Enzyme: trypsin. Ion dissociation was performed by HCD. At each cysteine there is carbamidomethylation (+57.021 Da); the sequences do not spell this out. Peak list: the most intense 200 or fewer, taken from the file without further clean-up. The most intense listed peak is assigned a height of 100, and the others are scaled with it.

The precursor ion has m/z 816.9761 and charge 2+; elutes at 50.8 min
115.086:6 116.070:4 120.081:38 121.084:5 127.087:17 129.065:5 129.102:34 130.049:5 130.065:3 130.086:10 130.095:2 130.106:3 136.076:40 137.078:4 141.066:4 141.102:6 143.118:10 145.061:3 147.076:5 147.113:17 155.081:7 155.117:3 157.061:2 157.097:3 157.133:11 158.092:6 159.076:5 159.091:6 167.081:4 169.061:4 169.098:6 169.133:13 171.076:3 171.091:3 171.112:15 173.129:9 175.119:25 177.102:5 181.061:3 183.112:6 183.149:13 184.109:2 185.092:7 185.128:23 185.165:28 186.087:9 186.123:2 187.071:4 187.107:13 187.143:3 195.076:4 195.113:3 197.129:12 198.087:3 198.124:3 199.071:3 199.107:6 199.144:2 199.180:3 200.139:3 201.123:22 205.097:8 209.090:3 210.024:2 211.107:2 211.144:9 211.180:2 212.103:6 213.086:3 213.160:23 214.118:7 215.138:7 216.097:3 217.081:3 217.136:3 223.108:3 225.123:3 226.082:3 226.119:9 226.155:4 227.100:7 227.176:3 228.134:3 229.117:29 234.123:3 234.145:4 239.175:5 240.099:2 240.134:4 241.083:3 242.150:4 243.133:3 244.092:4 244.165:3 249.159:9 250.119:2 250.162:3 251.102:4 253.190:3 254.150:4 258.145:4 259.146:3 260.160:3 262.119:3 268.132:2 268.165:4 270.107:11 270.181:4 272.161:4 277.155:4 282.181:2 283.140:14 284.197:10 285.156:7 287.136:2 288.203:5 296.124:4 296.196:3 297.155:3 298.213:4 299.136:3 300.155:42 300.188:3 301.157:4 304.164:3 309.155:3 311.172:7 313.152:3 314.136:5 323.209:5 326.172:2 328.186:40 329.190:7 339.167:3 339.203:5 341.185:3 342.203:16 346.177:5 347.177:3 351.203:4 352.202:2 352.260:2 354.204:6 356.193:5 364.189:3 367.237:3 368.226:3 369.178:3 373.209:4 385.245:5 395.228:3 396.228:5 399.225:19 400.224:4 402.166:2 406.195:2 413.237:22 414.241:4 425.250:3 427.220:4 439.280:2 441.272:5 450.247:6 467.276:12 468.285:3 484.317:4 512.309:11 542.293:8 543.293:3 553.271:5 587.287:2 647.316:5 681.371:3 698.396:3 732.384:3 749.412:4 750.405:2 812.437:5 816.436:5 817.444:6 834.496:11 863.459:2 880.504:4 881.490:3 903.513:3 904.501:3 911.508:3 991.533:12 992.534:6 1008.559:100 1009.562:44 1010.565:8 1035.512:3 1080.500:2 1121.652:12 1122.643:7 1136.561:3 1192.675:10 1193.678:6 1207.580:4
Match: VLDLAIPVNRPGQLQ, probability 35%; alternatively VLDLAIPVNRPGQIQ, probability 30%; alternatively VLDLALPVNRPGQLQ, probability 30%
Precursor neutral mass: 1631.938 Da
Annotated peaks (first sequence):
y1-H2O+	129.07
y1-NH3+	130.05
y1+	147.08
a2+	185.17
b2+	213.16
y2-H2O+	242.15
y2-NH3+	243.13
y2+	260.16
int(AIP)	282.18
int(PGQ)	283.14
int(LAI)	298.21
int(DLA)	300.16
a3+	300.19
int(DLA) iso1	301.16
int(PVN)	311.17
b3+	328.19
b3+ iso1	329.19
int(LDL)	342.20
int(LDLA)	413.24
int(LDLA) iso1	414.24
b4+	441.27
int(PVNR)	467.28
b5+	512.31
y5+	542.29
y5+ iso1	543.29
y6-NH3+	681.37
y6+	698.40
y7+	812.44
y8+	911.51
y9-NH3+	991.53
y9-NH3+ iso1	992.53
y9+	1008.56
y9+ iso1	1009.56
y9+ iso2	1010.57
y10+	1121.65
y11+	1192.68
y11+ iso1	1193.68